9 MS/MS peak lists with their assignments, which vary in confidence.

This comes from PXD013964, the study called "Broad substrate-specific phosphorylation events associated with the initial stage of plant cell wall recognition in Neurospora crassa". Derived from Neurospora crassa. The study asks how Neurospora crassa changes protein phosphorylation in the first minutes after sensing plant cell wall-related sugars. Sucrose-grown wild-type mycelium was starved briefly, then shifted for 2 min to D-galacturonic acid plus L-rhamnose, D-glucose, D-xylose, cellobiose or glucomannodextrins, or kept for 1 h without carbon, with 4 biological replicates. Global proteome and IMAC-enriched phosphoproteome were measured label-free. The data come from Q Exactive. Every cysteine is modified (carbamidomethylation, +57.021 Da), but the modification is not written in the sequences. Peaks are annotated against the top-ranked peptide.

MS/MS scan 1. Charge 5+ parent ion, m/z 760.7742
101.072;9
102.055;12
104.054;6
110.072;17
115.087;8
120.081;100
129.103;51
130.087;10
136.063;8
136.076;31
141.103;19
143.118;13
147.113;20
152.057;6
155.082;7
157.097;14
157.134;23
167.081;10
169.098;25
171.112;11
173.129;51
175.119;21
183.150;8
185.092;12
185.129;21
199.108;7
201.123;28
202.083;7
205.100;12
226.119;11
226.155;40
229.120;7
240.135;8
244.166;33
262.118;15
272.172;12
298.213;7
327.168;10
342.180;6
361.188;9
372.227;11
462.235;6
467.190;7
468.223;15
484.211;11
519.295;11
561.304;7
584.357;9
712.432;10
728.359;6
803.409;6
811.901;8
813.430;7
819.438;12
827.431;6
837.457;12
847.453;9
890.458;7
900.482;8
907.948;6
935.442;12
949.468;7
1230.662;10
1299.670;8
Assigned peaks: no ion series assigned
Best hit: unknown

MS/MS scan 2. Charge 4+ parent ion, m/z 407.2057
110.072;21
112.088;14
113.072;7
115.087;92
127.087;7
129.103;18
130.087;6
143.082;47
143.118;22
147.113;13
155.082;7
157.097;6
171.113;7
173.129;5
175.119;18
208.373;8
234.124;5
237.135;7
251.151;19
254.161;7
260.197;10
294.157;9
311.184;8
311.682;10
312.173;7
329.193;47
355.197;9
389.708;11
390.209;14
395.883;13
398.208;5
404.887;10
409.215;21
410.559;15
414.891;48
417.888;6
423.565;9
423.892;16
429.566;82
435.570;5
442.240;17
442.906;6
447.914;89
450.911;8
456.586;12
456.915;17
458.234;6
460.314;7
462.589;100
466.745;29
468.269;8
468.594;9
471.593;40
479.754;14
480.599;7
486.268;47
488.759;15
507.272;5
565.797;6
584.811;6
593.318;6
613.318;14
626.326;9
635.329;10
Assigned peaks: 175.119 [y1], 329.193 [y3], 311.682 [y5^2], 355.197 [y6^2], 237.135 [y6^3], 143.082 [b2], 311.184 [y3-H2O], 468.269 [y4-NH3], 389.708 [y7-H3PO4^2], 488.759 [y9-H3PO4^2], 115.087 [a2], 110.072 [immonium H], 112.088 [immonium R-NH3]
Best hit: AAVGPRPTS(ph)SHRPGR
Est. probability: 75%
Close rivals: AAVGPRPT(ph)SSHRPGR 15%; AAVGPRPTSS(ph)HRPGR 10%

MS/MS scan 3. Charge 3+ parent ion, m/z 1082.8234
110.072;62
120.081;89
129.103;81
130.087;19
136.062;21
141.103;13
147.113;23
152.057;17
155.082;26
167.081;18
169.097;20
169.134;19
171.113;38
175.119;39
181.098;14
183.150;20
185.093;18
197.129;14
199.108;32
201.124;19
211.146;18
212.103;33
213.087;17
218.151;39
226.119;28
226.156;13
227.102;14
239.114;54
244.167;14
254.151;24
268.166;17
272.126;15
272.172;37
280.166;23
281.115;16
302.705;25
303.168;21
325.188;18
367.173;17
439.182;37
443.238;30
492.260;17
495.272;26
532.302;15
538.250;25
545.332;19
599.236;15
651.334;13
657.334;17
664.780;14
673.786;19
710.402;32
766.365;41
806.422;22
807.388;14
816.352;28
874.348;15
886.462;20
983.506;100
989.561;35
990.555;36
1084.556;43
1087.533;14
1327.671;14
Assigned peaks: no ion series assigned
Best hit: none found

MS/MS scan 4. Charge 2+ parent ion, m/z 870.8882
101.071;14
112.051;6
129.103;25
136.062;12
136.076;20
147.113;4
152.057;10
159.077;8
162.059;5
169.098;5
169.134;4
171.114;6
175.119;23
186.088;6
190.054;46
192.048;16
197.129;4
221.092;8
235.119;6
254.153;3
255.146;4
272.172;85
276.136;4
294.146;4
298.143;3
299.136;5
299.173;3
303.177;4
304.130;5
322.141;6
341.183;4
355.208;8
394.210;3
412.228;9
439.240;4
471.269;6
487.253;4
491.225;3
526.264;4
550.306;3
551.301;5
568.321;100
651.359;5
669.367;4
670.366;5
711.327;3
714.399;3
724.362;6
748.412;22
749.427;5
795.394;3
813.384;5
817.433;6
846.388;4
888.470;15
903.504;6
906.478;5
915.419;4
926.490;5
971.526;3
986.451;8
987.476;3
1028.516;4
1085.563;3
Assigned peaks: 175.119 [y1], 303.177 [y2], 471.269 [y4], 568.321 [y5], 846.388 [y7], 171.114 [b2], 299.173 [b3], 551.301 [y5-NH3], 651.359 [y6-H3PO4], 748.412 [y7-H3PO4], 915.419 [y8-H3PO4], 986.451 [y9-H3PO4], 526.264 [b6-H2O], 394.210 [int(PPAQ)], 101.071 [immonium Q], 749.427 [y7-H3PO4 13C]
Best hit: LGQGTSIAS(ph)PT(ph)PPAQR
Est. probability: 50%
Close rivals: LGQGTS(ph)IASPT(ph)PPAQR 25%; LGQGT(ph)SIASPT(ph)PPAQR 15%

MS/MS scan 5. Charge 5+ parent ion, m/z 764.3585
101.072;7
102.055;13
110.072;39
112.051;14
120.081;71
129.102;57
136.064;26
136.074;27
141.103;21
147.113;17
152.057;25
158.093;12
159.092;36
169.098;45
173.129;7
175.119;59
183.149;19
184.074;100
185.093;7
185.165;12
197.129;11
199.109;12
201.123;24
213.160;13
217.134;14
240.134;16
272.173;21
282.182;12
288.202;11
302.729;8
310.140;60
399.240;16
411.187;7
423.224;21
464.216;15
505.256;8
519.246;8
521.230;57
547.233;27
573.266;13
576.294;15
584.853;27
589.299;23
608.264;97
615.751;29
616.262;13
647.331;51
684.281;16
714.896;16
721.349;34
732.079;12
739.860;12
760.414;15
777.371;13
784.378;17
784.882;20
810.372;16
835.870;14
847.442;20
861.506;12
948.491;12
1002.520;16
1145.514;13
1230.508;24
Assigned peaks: no ion series assigned
Best hit: no reliable match

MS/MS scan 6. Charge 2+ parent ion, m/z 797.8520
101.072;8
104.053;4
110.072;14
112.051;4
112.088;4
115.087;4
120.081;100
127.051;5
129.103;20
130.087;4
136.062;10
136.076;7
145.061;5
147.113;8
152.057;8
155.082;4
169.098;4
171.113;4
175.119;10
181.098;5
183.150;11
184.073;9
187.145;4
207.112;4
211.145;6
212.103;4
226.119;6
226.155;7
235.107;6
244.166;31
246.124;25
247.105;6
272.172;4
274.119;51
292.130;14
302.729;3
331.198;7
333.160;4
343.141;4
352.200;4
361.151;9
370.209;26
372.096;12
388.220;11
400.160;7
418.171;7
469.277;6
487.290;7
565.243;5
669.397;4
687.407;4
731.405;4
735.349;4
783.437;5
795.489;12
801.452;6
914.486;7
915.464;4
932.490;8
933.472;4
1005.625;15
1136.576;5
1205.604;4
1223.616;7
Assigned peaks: 147.113 [y1], 244.166 [y2], 331.198 [y3], 388.220 [y4], 487.290 [y5], 687.407 [y7], 801.452 [y8], 932.490 [y9], 1136.576 [y11], 1223.616 [y12], 372.096 [b3], 129.103 [y1-H2O], 130.087 [y1-NH3], 226.155 [y2-H2O], 370.209 [y4-H2O], 469.277 [y5-H2O], 669.397 [y7-H2O], 783.437 [y8-H2O], 914.486 [y9-H2O], 915.464 [y9-NH3], 1205.604 [y12-H2O], 127.051 [b2-H3PO4], 274.119 [b3-H3PO4], 361.151 [b4-H3PO4], 418.171 [b5-H3PO4], 565.243 [b6-H3PO4], 145.061 [int(SG)], 207.112 [int(FS-CO)], 235.107 [int(FS)], 292.130 [int(GFS)], 104.053 [immonium M], 120.081 [immonium F]
Best hit: S(ph)GFSGFMNSLVGSPK
Est. probability: 90%
Close rivals: SGFS(ph)GFMNSLVGSPK 5%

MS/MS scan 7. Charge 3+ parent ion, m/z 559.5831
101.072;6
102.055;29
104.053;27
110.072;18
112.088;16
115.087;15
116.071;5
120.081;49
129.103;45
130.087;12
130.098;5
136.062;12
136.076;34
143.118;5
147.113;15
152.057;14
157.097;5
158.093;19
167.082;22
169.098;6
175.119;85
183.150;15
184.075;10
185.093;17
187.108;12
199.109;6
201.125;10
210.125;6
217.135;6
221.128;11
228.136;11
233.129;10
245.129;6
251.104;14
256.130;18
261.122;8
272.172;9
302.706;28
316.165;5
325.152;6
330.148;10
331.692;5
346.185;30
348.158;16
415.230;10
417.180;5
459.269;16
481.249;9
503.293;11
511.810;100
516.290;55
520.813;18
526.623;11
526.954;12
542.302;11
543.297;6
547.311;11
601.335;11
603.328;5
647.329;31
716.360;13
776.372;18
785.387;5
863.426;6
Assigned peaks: 175.119 [y1], 346.185 [y3], 459.269 [y4], 516.290 [y5], 647.329 [y6], 776.372 [y7], 158.093 [y1-NH3], 256.130 [b3-H2O], 228.136 [int(GLG)], 330.148 [int(PYS-H2O)], 348.158 [int(PYS)], 102.055 [immonium E], 104.053 [immonium M], 112.088 [immonium R-NH3], 136.076 [immonium Y]
Best hit: SSVS(ph)PYSLEMGLGNR
Est. probability: 40%
Close rivals: SSVSPYS(ph)LEMGLGNR 15%; SS(ph)VSPYSLEMGLGNR 15%; S(ph)SVSPYSLEMGLGNR 15%

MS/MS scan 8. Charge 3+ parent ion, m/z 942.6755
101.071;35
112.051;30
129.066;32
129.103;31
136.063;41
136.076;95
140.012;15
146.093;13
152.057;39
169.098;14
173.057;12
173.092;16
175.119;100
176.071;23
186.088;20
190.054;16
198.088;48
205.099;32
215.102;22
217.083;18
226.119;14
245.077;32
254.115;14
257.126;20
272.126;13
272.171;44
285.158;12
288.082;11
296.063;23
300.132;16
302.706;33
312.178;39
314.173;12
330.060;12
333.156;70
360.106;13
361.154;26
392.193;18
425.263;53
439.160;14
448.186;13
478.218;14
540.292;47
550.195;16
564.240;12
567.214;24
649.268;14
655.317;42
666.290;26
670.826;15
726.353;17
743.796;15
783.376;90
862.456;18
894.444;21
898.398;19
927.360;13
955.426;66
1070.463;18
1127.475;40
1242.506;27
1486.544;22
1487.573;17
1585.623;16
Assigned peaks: no ion series assigned
Best hit: none found

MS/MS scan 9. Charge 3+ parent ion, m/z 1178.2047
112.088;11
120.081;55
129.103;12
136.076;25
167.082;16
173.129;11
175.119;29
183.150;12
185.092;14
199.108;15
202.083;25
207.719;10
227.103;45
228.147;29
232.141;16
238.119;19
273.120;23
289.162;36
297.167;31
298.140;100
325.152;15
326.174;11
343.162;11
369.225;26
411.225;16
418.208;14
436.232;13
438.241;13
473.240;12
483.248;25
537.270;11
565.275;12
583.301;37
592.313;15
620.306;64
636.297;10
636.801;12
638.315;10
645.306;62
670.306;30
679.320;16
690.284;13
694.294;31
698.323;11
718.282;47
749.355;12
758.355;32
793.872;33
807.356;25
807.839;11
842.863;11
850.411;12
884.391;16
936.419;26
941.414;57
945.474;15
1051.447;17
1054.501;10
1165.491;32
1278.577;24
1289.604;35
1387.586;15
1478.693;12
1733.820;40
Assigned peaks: no ion series assigned
Best hit: unassigned